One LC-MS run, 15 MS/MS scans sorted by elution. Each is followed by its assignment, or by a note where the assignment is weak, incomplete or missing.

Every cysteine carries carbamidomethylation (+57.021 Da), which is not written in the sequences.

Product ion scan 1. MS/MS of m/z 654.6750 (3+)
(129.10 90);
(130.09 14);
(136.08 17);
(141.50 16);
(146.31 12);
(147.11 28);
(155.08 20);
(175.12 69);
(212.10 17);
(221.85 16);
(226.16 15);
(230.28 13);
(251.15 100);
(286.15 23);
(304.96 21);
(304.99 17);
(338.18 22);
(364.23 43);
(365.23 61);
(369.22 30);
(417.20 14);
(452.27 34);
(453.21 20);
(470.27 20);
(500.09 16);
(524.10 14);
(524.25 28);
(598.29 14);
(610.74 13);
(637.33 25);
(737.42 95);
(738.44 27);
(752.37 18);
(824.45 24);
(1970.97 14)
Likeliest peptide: ERPQSPGKQESPGITPPR picked at isotope +1 - 0.90
Modified residues: none; Chemical formula: C83H137N27O28; Monoisotopic mass: 1960.0126 Da; From protein: Proliferation marker protein Ki-67 (Mki67, E9PVX6); Residues: 513-530; Measured neutral mass: 1961.003 Da (M+1 peak)
Fragment ions:
m/z 737.42: y7
m/z 175.12: y1
m/z 452.27: y4-H2O
m/z 369.22: y3
m/z 824.45: y8
m/z 286.15: b2
m/z 470.27: y4
m/z 752.37: b7
m/z 598.29: b5

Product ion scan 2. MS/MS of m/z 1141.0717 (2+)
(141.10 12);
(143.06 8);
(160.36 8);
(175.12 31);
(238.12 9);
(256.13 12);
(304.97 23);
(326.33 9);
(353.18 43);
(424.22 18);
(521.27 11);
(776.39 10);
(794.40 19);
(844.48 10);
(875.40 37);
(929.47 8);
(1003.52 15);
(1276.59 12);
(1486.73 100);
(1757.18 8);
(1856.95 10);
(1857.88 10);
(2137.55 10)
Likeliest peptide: APSPAPSSVPLGSEKPSSVSQDR picked at isotope +1 - 0.90
Modified residues: none; Chemical formula: C96H158N28O36; Monoisotopic mass: 2279.1394 Da; From protein: Ankyrin repeat domain-containing protein 17 (Ankrd17, Q99NH0); Residues: 2399-2421; Measured neutral mass: 2280.129 Da (M+1 peak)
Fragment ions:
m/z 1486.73: y14
m/z 353.18: b4
m/z 875.40: y8
m/z 175.12: y1
m/z 794.40: b9
m/z 424.22: b5
m/z 1003.52: y9
m/z 141.10: a2
m/z 1276.59: y12
m/z 256.13: b3
m/z 521.27: b6
m/z 776.39: b9-H2O
m/z 1856.95: y18
m/z 238.12: b3-H2O

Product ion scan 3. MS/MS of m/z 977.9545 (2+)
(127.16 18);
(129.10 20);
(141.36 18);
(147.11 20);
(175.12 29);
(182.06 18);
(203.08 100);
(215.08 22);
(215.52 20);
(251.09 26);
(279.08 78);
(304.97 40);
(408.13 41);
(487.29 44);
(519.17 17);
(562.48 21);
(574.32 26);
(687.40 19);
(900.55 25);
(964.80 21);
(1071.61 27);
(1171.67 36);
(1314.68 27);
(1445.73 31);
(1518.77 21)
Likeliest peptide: M(ox)METMDQGDVIIRPSSK picked at isotope +1 - 0.50; else MM(ox)ETMDQGDVIIRPSSK picked at isotope +1 - 0.45
Measured neutral mass: 1953.894 Da (M+1 peak)
Fragment ions (top candidate):
m/z 279.08: b2
m/z 408.13: b3
m/z 1445.73: y13
m/z 1071.61: y10
m/z 1314.68: y12
m/z 251.09: a2
m/z 574.32: y5
m/z 215.08: b2-CH4SO
m/z 129.10: y1-H2O
m/z 147.11: y1
m/z 687.40: y6

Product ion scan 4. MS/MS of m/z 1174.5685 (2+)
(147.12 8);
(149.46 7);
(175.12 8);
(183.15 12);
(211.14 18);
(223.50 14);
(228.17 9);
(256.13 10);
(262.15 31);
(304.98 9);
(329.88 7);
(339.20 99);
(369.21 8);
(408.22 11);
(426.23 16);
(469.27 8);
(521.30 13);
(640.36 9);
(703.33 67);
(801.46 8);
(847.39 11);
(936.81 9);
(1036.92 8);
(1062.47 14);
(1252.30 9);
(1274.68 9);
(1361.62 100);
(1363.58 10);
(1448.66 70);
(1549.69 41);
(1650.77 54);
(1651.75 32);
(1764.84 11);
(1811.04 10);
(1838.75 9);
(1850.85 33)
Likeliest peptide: SAPLQSLTTSPTTSQGSPGTGESR picked at isotope +1 - 0.99
Modified residues: none; Chemical formula: C95H159N29O40; Monoisotopic mass: 2346.1299 Da; From protein: Ubiquitin carboxyl-terminal hydrolase 36 (Usp36, B1AQJ2); Residues: 538-561; Measured neutral mass: 2347.122 Da (M+1 peak)
Fragment ions:
m/z 1361.62: y14
m/z 339.20: internal PLQ
m/z 1448.66: y15
m/z 703.33: y7
m/z 1650.77: y17
m/z 1549.69: y16
m/z 1850.85: y19
m/z 262.15: y2
m/z 211.14: internal PL
m/z 1062.47: y11
m/z 183.15: internal PL-CO
m/z 847.39: y9
m/z 256.13: b3
m/z 640.36: internal PLQSLT
m/z 175.12: y1
m/z 369.21: b4

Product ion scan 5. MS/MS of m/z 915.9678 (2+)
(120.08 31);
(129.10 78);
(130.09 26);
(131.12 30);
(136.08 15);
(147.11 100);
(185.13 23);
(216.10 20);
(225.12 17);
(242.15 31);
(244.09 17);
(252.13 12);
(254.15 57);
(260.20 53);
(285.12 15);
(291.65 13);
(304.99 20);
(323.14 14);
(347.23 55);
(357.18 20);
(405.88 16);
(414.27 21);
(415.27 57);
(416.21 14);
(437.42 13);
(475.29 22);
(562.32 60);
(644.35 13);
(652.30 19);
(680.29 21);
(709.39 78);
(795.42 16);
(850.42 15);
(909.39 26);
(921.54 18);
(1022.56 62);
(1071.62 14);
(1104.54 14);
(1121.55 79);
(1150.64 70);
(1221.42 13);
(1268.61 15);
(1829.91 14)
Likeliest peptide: LQDEGHQTLVFSQSIK picked at isotope +1 - 0.99
Modified residues: none; Chemical formula: C80H128N22O27; Monoisotopic mass: 1828.9319 Da; From protein: DNA excision repair protein ERCC-6-like (Ercc6l, Q8BHK9); Residues: 475-490; Measured neutral mass: 1829.921 Da (M+1 peak)
Fragment ions:
m/z 147.11: y1
m/z 1121.55: b10
m/z 129.10: y1-H2O
m/z 709.39: y6
m/z 1150.64: y10
m/z 562.32: y5
m/z 347.23: y3
m/z 260.20: y2
m/z 242.15: b2
m/z 120.08: immonium F
m/z 909.39: b8
m/z 130.09: y1-NH3
m/z 475.29: y4
m/z 680.29: b6
m/z 357.18: b3
m/z 216.10: internal SQ
m/z 652.30: a6
m/z 921.54: y8
m/z 244.09: internal QD
m/z 225.12: b2-NH3
m/z 850.42: y15-NH3^2
m/z 1268.61: b11
m/z 323.14: internal GHQ
m/z 1104.54: b10-NH3
m/z 416.21: internal SQSI
m/z 644.35: y11^2

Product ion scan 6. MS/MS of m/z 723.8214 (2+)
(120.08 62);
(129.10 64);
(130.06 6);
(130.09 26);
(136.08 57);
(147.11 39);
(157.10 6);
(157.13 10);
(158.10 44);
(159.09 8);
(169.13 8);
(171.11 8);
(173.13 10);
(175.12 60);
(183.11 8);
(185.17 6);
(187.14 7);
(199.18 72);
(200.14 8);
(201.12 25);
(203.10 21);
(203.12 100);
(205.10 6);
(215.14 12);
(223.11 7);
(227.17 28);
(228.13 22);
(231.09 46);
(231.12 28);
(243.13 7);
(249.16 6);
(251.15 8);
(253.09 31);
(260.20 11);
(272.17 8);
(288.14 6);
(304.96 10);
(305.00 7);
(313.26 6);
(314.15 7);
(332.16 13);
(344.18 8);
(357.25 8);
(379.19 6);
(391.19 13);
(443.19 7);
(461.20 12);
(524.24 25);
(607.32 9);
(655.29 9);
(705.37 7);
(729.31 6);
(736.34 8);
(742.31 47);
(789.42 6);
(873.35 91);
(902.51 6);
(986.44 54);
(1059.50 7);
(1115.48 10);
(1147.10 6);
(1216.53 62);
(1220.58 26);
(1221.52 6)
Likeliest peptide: MVTEIMSMGYER - 0.99
Modified residues: none; Chemical formula: C60H99N15O20S3; Monoisotopic mass: 1445.6353 Da; From protein: UV excision repair protein RAD23 homolog B (Rad23b, P54728); Residues: 193-204; Measured neutral mass: 1445.628 Da
Fragment ions:
m/z 203.12: a2
m/z 873.35: y7
m/z 1216.53: y10
m/z 175.12: y1
m/z 136.08: immonium Y
m/z 986.44: y8
m/z 742.31: y6
m/z 231.12: b2
m/z 524.24: y4
m/z 201.12: internal VT
m/z 332.16: b3
m/z 461.20: b4
m/z 215.14: internal EI-CO
m/z 1115.48: y9
m/z 173.13: internal VT-CO
m/z 655.29: y5
m/z 344.18: internal TEI
m/z 183.11: internal VT-H2O
m/z 243.13: internal EI
m/z 443.19: b4-H2O
m/z 314.15: b3-H2O

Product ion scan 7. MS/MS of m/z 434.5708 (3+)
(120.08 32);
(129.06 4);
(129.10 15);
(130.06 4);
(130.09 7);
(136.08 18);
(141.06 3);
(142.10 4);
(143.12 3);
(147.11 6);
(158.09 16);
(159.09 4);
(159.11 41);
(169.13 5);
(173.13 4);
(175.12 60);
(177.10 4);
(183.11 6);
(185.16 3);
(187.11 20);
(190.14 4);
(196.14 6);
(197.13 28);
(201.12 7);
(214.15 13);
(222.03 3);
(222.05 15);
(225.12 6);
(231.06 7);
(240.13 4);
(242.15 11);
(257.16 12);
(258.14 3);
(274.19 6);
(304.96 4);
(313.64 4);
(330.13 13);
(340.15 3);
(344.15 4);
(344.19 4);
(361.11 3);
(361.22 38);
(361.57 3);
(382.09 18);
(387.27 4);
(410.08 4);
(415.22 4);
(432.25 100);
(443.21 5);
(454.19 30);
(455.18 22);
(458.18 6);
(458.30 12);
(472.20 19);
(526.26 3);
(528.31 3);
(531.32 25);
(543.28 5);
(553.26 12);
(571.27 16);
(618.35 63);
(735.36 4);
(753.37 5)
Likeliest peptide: QIDDVLSVASVR - 0.99
Modified residues: none; Chemical formula: C55H96N16O20; Monoisotopic mass: 1300.6987 Da; From protein: Aldo-keto reductase family 1 member A1 (Akr1a1, Q9JII6); Residues: 168-179; Measured neutral mass: 1300.691 Da
Fragment ions:
m/z 432.25: y4
m/z 618.35: y6
m/z 175.12: y1
m/z 159.11: internal SV-CO
m/z 361.22: y3
m/z 454.19: b4-H2O
m/z 531.32: y5
m/z 455.18: b4-NH3
m/z 187.11: internal SV
m/z 472.20: b4
m/z 158.09: y1-NH3
m/z 571.27: b5
m/z 330.13: internal DDV
m/z 214.15: a2
m/z 553.26: b5-H2O
m/z 257.16: y2-NH3
m/z 242.15: b2
m/z 231.06: internal DD
m/z 201.12: internal LS
m/z 183.11: internal LS-H2O
m/z 225.12: b2-NH3
m/z 274.19: y2
m/z 543.28: a5
m/z 344.15: internal IDD
m/z 240.13: internal SVA-H2O
m/z 344.19: y3-NH3
m/z 173.13: internal LS-CO
m/z 340.15: b3-NH3
m/z 258.14: internal SVA

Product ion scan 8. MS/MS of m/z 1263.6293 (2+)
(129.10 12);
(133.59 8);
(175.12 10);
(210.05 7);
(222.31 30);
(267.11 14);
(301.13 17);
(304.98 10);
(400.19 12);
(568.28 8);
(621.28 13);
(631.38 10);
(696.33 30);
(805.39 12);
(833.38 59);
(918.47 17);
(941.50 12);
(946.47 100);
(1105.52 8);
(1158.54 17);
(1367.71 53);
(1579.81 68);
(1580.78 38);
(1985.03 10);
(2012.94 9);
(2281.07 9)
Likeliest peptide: HELSTQHIPDPETVFYTGQVVK picked at isotope +1 - 0.90
Modified residues: none; Chemical formula: C114H173N29O36; Monoisotopic mass: 2524.2598 Da; From protein: Protein RRP5 homolog (Pdcd11, Q6NS46); Residues: 572-593; Measured neutral mass: 2525.244 Da (M+1 peak)
Fragment ions:
m/z 946.47: b8
m/z 1579.81: y14
m/z 833.38: b7
m/z 1367.71: y12
m/z 696.33: b6
m/z 918.47: a8
m/z 1158.54: b10
m/z 267.11: b2
m/z 129.10: y1-H2O
m/z 805.39: a7
m/z 941.50: y8
m/z 631.38: y6
m/z 568.28: b5

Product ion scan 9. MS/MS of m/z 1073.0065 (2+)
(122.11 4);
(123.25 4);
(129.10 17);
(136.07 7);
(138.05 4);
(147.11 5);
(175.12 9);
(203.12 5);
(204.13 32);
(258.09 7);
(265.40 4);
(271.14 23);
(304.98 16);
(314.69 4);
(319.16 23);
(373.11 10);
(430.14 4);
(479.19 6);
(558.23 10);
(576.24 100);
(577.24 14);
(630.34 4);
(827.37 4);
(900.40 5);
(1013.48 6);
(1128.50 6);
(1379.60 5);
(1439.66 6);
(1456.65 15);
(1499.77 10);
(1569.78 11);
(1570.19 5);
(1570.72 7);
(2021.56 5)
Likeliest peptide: VMAEANHFIDLSQIPCN(deam)GK - 0.90
Modified residues: deamidation on N17; Chemical formula: C92H145N25O30S2; Monoisotopic mass: 2144.0031 Da; From protein: UDP-N-acetylglucosamine--peptide N-acetylglucosaminyltransferase 110 kDa subunit (Ogt, Q8CGY8); Residues: 605-623; Measured neutral mass: 2143.998 Da
Fragment ions:
m/z 576.24: y5
m/z 204.13: y2
m/z 319.16: y3
m/z 129.10: y1-H2O
m/z 1569.78: b14
m/z 373.11: internal PCN(deam)
m/z 258.09: internal PC
m/z 479.19: y4
m/z 1439.66: b13-NH3
m/z 1013.48: b9
m/z 1128.50: b10
m/z 203.12: a2
m/z 900.40: b8
m/z 147.11: y1

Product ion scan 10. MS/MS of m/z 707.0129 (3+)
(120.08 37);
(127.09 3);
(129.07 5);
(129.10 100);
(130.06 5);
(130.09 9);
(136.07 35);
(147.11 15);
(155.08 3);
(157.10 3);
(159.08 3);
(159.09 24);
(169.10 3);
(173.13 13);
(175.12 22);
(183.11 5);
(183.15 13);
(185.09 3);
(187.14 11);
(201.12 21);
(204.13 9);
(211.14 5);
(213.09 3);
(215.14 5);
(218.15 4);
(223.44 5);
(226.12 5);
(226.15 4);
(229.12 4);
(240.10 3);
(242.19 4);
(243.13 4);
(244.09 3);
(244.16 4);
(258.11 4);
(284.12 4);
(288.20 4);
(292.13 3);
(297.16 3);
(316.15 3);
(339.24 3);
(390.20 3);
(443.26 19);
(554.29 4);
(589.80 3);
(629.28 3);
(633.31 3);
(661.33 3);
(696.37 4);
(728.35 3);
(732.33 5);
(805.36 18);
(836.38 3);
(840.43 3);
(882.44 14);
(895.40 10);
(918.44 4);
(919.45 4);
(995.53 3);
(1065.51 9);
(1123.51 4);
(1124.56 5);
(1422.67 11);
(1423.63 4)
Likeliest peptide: KPAGVDQWLEVYCEPQAK picked at isotope +1 - 0.99
Modified residues: only the fixed ones; Chemical formula: C95H144N24O29S; Monoisotopic mass: 2117.0252 Da; From protein: DNA repair protein complementing XP-C cells homolog (Xpc, P51612); Residues: 517-534; Measured neutral mass: 2118.017 Da (M+1 peak)
Fragment ions:
m/z 129.10: y1-H2O
m/z 136.07: immonium Y
m/z 159.09: immonium W
m/z 201.12: y2-NH3
m/z 443.26: y4
m/z 147.11: y1
m/z 882.44: b8
m/z 1422.67: y11
m/z 895.40: y7
m/z 130.09: y1-NH3
m/z 1124.56: b10
m/z 226.12: internal PAG
m/z 732.33: y6
m/z 554.29: y5-H2O
m/z 226.15: b2
m/z 218.15: y2
m/z 1123.51: y9
m/z 696.37: b7
m/z 995.53: b9
m/z 297.16: internal PQA
m/z 169.10: b4-NH3^2

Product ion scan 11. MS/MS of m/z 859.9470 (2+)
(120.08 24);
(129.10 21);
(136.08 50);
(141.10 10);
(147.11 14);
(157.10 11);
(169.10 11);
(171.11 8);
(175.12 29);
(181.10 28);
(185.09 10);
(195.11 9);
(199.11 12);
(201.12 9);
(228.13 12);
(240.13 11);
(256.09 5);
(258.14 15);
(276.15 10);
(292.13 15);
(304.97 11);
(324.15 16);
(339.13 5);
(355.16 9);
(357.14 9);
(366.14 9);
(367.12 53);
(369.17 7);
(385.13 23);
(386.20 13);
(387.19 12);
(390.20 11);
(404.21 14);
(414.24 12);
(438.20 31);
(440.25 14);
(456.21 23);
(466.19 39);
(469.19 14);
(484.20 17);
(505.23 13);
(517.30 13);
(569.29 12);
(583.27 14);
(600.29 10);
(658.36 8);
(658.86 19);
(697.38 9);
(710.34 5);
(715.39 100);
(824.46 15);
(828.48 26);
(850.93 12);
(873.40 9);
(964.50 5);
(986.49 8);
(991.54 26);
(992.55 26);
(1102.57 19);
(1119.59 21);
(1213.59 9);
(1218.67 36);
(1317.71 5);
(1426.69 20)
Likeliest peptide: QN(deam)GTVVQYLPTLQEK - 0.98
Modified residues: deamidation on N2; Chemical formula: C76H123N19O26; Monoisotopic mass: 1717.8887 Da; From protein: Nuclear pore complex protein Nup214 (Nup214, Q80U93); Residues: 212-226; Measured neutral mass: 1717.879 Da
Fragment ions:
m/z 715.39: y6
m/z 136.08: immonium Y
m/z 1218.67: y10
m/z 181.10: internal PT-H2O
m/z 992.55: y8 M+1
m/z 828.48: y7
m/z 991.54: y8
m/z 385.13: b4-NH3
m/z 1119.59: y9
m/z 129.10: y1-H2O
m/z 1102.57: y9-NH3
m/z 484.20: b5-NH3
m/z 258.14: y2-H2O
m/z 292.13: internal QY
m/z 147.11: y1
m/z 583.27: b6-NH3
m/z 404.21: y3
m/z 440.25: internal PTLQ
m/z 386.20: y3-H2O
m/z 517.30: y4
m/z 850.93: p-H2O^2
m/z 228.13: internal VQ
m/z 387.19: y3-NH3
m/z 199.11: internal PT
m/z 569.29: internal PTLQE
m/z 276.15: y2
m/z 600.29: b6
m/z 201.12: internal TV
m/z 697.38: y6-H2O
m/z 873.40: b8-H2O
m/z 986.49: b9-H2O
m/z 171.11: internal PT-CO
m/z 1317.71: y11
m/z 710.34: b7-H2O

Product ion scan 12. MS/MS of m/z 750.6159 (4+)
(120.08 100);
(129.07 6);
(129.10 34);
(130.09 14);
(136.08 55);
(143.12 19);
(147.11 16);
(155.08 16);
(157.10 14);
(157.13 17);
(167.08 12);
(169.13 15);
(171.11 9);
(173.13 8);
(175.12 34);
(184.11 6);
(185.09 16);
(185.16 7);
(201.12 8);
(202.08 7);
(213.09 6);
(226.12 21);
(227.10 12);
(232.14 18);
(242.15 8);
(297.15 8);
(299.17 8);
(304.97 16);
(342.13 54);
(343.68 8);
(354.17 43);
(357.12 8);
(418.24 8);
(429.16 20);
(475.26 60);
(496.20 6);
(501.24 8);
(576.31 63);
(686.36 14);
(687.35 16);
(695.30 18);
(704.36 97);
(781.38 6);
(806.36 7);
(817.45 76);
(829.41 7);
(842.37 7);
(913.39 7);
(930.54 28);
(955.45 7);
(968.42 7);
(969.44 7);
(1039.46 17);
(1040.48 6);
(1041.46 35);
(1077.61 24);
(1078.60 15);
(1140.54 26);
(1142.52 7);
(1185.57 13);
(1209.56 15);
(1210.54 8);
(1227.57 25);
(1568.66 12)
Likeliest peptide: GLTM(ox)LDHEQVSPEDPGAQFLIQTGSVGR picked at isotope +1 - 0.98
Modified residues: oxidation on M4; Chemical formula: C128H204N36O45S; Monoisotopic mass: 2997.4502 Da; From protein: SUMO-activating enzyme subunit 1 (Sae1, Q9R1T2); Residues: 66-93; Measured neutral mass: 2998.434 Da (M+1 peak)
Fragment ions:
m/z 120.08: immonium F
m/z 704.36: y7
m/z 817.45: y8
m/z 576.31: y6
m/z 475.26: y5
m/z 342.13: internal PED
m/z 354.17: internal PGAQ
m/z 1041.46: b9
m/z 129.10: internal VG-CO
m/z 175.12: y1
m/z 930.54: y9
m/z 1140.54: b10
m/z 1227.57: b11
m/z 1077.61: y10
m/z 226.12: internal PGA
m/z 429.16: internal SPED
m/z 143.12: a2
m/z 232.14: y2
m/z 687.35: y7-NH3
m/z 185.09: internal SP
m/z 155.08: internal PG
m/z 1209.56: b11-H2O
m/z 686.36: y7-H2O
m/z 157.10: internal VG
m/z 1568.66: b14
m/z 227.10: internal PE
m/z 167.08: internal SP-H2O
m/z 171.11: b2
m/z 343.68: y7-H2O^2
m/z 418.24: y4
m/z 501.24: internal PGAQF
m/z 1210.54: b11-NH3
m/z 242.15: internal IQ
m/z 829.41: y16-NH3^2
m/z 913.39: b8
m/z 129.07: internal GA
m/z 213.09: internal DP
m/z 496.20: internal PEDPG

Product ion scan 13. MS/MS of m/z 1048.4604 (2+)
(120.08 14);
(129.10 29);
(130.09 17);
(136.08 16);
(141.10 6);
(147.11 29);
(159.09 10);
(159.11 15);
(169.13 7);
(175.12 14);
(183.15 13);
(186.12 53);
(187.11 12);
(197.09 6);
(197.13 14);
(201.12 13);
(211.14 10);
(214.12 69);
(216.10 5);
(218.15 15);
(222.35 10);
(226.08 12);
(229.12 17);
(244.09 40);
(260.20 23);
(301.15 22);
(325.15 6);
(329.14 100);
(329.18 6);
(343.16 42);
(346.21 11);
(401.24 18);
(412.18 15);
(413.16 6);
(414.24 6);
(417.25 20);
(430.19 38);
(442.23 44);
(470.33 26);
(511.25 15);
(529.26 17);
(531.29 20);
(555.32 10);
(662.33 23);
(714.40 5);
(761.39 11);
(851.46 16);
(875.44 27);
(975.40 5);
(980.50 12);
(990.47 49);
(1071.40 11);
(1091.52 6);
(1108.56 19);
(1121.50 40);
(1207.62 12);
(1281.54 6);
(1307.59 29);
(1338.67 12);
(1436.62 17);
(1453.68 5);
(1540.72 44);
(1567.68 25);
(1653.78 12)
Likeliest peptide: SVNEVMEWMN(deam)NVMNAQAK - 0.95
Modified residues: deamidation on N10; Chemical formula: C87H138N24O30S3; Monoisotopic mass: 2094.9173 Da; From protein: Heat shock protein 105 kDa (Hsph1, Q61699); Residues: 755-772; Measured neutral mass: 2094.906 Da
Fragment ions:
m/z 329.14: internal N(deam)NV
m/z 990.47: y9
m/z 442.23: internal VNEV
m/z 343.16: internal VNE
m/z 1121.50: y10
m/z 430.19: b4
m/z 147.11: y1
m/z 129.10: y1-H2O
m/z 1307.59: y11
m/z 875.44: y8
m/z 1567.68: y13
m/z 662.33: y6
m/z 301.15: b3
m/z 417.25: y4
m/z 531.29: y5
m/z 1436.62: y12
m/z 529.26: b5
m/z 130.09: y1-NH3
m/z 412.18: b4-H2O
m/z 511.25: b5-H2O
m/z 218.15: y2
m/z 159.11: a2
m/z 201.12: y2-NH3
m/z 187.11: b2
m/z 761.39: y7
m/z 346.21: y3
m/z 159.09: immonium W
m/z 325.15: internal VNE-H2O
m/z 413.16: b4-NH3
m/z 329.18: y3-NH3

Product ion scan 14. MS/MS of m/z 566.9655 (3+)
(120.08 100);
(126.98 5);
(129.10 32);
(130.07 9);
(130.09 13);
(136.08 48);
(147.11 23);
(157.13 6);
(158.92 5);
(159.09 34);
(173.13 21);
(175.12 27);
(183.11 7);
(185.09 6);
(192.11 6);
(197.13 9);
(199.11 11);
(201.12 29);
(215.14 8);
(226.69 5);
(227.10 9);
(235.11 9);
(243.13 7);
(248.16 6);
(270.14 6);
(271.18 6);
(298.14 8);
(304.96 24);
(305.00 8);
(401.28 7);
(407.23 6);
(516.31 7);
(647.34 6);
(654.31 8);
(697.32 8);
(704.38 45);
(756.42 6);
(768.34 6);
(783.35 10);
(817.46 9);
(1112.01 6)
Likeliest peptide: EPVGQGEALLGMDLLR picked at isotope +1 - 0.99
Modified residues: none; Chemical formula: C73H124N20O24S; Monoisotopic mass: 1696.8818 Da; From protein: Secernin-2 (Scrn2, Q8VCA8); Residues: 104-119; Measured neutral mass: 1697.875 Da (M+1 peak)
Fragment ions:
m/z 704.38: y6
m/z 175.12: y1
m/z 199.11: a2
m/z 817.46: y7
m/z 227.10: b2
m/z 697.32: b7
m/z 516.31: y4
m/z 401.28: y3
m/z 768.34: b8
m/z 647.34: y5
m/z 271.18: y2-NH3

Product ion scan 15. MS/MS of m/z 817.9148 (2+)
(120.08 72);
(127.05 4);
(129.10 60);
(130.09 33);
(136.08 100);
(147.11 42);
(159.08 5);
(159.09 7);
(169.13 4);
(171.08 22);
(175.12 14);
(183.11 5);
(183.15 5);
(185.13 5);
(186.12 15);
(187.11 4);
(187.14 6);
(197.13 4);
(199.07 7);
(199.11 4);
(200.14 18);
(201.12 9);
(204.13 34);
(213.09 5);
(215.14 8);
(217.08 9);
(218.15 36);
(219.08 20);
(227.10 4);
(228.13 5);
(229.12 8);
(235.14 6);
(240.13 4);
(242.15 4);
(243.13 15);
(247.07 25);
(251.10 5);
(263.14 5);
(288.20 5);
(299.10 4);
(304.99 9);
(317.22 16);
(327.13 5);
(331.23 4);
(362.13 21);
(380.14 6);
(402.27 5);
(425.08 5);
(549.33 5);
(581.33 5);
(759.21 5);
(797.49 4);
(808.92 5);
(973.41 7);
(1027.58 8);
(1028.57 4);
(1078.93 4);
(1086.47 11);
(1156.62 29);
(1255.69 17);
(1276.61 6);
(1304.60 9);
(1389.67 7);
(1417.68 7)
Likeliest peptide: ESYVETELIFALAK with a sodium ion in place of a proton (+21.982 Da) (unlocalised) - 0.90
Measured neutral mass: 1633.815 Da
Fragment ions:
m/z 136.08: immonium Y
m/z 120.08: immonium F
m/z 129.10: y1-H2O
m/z 147.11: y1
m/z 218.15: y2
m/z 130.09: y1-NH3
m/z 1156.62: y10
m/z 362.13: b3-H2O
m/z 200.14: y2-H2O
m/z 1255.69: y11
m/z 201.12: y2-NH3
m/z 1304.60: b11
m/z 217.08: b2
m/z 1027.58: y9
m/z 229.12: internal VE
m/z 973.41: b8
m/z 1417.68: b12
m/z 199.07: b2-H2O
m/z 380.14: b3
m/z 1276.61: a11
m/z 251.10: internal SY
m/z 402.27: y4
m/z 808.92: p-H2O^2
m/z 185.13: internal AL
m/z 549.33: y5
m/z 331.23: y3

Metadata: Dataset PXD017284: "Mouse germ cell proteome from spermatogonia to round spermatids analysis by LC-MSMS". Organism(s): Mus musculus. Enzymatic digestion was performed using trypsin. Which instrument and fragmentation? Q Exactive HF and HCD.